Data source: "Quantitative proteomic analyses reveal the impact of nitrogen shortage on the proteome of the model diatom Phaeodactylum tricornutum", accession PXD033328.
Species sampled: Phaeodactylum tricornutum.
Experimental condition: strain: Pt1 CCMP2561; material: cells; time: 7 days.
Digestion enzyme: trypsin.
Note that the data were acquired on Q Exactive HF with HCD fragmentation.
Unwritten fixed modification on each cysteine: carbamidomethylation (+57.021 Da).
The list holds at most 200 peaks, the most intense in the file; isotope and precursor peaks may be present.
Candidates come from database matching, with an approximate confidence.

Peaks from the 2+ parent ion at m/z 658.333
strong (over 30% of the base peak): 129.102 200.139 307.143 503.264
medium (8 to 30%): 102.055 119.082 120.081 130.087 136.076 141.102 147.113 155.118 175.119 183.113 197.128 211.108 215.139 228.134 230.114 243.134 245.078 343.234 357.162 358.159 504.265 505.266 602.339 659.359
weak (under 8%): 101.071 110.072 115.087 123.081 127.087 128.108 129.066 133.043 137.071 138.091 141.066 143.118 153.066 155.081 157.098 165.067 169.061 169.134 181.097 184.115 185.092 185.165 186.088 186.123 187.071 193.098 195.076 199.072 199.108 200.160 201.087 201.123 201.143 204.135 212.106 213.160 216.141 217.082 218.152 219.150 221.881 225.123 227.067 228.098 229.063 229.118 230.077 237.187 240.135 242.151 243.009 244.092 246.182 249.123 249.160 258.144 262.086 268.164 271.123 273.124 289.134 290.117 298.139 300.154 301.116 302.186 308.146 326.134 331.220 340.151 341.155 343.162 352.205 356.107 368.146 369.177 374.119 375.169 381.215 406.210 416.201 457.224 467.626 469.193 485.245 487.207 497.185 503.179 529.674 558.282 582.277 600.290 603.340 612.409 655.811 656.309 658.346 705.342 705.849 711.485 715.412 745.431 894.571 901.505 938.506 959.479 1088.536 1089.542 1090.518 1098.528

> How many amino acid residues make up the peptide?
The peptide is 11 residues long.

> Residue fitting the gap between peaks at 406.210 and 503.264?
The residue matching the gap of 97.054 is proline (P), residue mass 97.053.

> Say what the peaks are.
* 147.113 = y1
* 307.143 = y2
* 406.210 = y3
* 503.264 = y4
* 602.339 = y5
* 715.412 = y6
* 959.479 = y8
* 1088.536 = y9
* 228.134 = b2
* 129.102 = y1-H2O
* 130.087 = y1-NH3
* 289.134 = y2-H2O
* 290.117 = y2-NH3
* 211.108 = b2-NH3
* 340.151 = b3-NH3
* 200.139 = a2
* 356.107 = EDE-H2O internal
* 357.162 = PVC internal
* 358.159 = LED internal
* 374.119 = EDE internal
* 487.207 = LEDE internal
* 102.055 = imm(E)
* 133.043 = imm(C(cam))
* 308.146 = y2+i
* 504.265 = y4+i
* 505.266 = y4+2i
* 603.340 = y5+i
* 1089.542 = y9+i

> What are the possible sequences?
{"NLEDELVPVCK": "confident"}